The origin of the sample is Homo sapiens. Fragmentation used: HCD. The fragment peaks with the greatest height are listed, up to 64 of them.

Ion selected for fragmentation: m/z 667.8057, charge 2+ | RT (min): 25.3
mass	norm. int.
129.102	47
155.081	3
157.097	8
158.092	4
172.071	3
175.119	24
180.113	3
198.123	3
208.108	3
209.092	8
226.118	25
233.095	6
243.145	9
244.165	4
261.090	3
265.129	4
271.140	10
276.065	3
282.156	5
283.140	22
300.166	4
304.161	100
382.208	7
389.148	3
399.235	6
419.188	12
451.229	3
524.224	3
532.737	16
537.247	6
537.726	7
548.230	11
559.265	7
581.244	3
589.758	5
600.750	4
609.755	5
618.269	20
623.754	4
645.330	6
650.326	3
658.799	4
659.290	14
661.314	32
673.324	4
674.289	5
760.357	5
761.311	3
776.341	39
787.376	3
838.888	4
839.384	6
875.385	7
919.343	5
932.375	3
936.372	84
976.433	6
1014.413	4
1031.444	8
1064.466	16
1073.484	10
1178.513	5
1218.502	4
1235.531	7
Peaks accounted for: 304.161 = y2; 936.372 = y7; 129.102 = a2; 776.341 = y6; 661.314 = y5; 175.119 = y1; 618.269 = y10^2; 1064.466 = y8; 532.737 = y8^2; 659.290 = prec-NH3^2; 419.188 = y3; 548.230 = y4; 271.140 = b3; 243.145 = a3; 157.097 = b2; 1031.444 = b9; 559.265 = b5; 1235.531 = y10; 382.208 = b4-NH3; 399.235 = b4; 589.758 = y9^2; 609.755 = y10-NH3^2; 1178.513 = y9; 674.289 = b6; 919.343 = y7-NH3; 300.166 = internal-GNK; 1218.502 = y10-NH3; 658.799 = prec-H2O^2; 1014.413 = b9-NH3; 158.092 = y1-NH3; 581.244 = y9-NH3^2; 276.065 = internal-C(cam)D; 172.071 = internal-GN; 389.148 = internal-C(cam)DL; 524.224 = y8-NH3^2; 787.376 = b7
Likeliest peptide: VGNKC(cam)DLEDER, secure, 99%
Mods: carbamidomethylation on C5; Calculated mass: 1333.5932 Da; Bonds covered: 10 of 10